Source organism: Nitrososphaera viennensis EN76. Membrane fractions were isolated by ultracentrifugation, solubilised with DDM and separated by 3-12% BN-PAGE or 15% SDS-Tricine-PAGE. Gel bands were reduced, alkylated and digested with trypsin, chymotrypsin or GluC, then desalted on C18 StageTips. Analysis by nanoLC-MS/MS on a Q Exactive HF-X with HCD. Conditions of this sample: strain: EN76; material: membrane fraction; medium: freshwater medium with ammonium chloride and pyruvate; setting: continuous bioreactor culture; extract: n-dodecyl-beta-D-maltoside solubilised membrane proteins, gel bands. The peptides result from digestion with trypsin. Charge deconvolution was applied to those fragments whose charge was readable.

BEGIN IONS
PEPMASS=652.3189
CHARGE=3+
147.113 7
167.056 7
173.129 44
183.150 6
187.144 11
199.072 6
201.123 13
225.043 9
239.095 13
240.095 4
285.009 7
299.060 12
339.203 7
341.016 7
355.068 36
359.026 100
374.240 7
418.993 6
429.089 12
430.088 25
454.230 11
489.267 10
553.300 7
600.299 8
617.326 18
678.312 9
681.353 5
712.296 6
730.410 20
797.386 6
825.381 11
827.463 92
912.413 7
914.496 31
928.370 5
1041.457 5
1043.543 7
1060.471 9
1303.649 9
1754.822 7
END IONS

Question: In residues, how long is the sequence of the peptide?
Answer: Number of residues: 17.

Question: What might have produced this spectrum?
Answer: SLDKSM(ox)FSESPLQDVQK
Probability correct: 99%

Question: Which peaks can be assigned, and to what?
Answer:
ion	m/z
y1	147.113
a2	173.129
b2	201.123
PLQ internal	339.203
y3	374.240
PLQD internal	454.230
y4	489.267
PLQDV internal	553.300
y5-NH3	600.299
y5	617.326
b6	678.312
PLQDVQ internal	681.353
y6	730.410
a7	797.386
b7	825.381
y7	827.463
b8	912.413
y8	914.496
b9	1041.457
y9	1043.543
y15	1754.822

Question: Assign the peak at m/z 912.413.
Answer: The signal at m/z 912.413 is annotated b8: the first 8 residues (SLDKSMFS), charge 1+.